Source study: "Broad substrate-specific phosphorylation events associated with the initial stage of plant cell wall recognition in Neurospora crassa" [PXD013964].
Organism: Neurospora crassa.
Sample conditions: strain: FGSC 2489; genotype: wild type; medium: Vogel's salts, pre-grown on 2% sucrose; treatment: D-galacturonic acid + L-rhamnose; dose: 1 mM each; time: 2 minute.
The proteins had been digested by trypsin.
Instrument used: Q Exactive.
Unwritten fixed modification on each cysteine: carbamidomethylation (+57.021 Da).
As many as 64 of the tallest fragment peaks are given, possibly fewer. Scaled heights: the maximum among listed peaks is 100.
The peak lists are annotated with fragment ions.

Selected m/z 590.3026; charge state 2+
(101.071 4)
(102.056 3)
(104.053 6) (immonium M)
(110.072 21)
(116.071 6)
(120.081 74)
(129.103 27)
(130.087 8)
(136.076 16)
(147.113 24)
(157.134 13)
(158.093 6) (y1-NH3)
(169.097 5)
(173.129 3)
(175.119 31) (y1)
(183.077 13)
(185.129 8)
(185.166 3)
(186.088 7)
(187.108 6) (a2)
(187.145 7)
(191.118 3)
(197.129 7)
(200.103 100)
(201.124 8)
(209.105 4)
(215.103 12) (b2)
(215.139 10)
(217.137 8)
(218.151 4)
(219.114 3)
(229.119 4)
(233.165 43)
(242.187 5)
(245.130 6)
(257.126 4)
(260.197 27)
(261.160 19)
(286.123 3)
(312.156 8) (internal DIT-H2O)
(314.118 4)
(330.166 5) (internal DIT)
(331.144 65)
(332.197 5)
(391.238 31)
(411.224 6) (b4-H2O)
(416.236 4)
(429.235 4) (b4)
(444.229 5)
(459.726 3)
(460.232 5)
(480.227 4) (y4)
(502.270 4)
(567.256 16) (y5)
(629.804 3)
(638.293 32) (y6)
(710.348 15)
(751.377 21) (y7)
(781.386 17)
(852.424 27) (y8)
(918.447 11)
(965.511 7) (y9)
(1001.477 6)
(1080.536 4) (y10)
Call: VDITLASSMSR
Assignment confidence: 99%
Matched intensity: 22%